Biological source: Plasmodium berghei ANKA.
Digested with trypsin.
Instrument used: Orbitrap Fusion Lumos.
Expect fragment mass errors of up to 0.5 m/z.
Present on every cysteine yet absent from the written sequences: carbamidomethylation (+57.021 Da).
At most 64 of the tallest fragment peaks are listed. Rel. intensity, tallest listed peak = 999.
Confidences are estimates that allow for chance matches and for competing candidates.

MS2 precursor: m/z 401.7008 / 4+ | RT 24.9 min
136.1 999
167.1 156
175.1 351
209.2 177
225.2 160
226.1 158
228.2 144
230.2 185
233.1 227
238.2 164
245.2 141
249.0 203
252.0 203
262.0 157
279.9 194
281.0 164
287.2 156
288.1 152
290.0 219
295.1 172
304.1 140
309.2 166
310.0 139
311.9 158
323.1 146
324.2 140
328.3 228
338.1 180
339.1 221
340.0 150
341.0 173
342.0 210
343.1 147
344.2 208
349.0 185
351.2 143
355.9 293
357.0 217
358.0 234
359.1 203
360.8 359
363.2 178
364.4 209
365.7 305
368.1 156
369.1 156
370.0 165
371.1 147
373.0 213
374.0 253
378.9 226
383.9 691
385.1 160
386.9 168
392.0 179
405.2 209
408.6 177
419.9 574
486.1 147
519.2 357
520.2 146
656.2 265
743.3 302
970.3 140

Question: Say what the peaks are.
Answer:
mz,ion
175.1,y1
304.1,y2
405.2,y3
519.2,y4
656.2,y5
743.3,y6
486.1,y8 2+
365.7,b6-H2O 2+
136.1,imm(Y)
520.2,y4 M+1

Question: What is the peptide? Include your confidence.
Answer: IYNKDNLSHNTER 98%

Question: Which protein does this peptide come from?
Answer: Glideosome-associated connector (PBANKA_1137800, A0A509APX7), residues 1713 to 1725.

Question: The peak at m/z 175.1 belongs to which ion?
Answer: For m/z 175.1, the assignment is y1: the last residue (R), charge 1+.

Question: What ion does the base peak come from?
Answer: The annotation at m/z 136.1 is imm(Y), which stands for the immonium ion of tyrosine.

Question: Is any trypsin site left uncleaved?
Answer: Missed cleavages: 1; C-terminal to K4.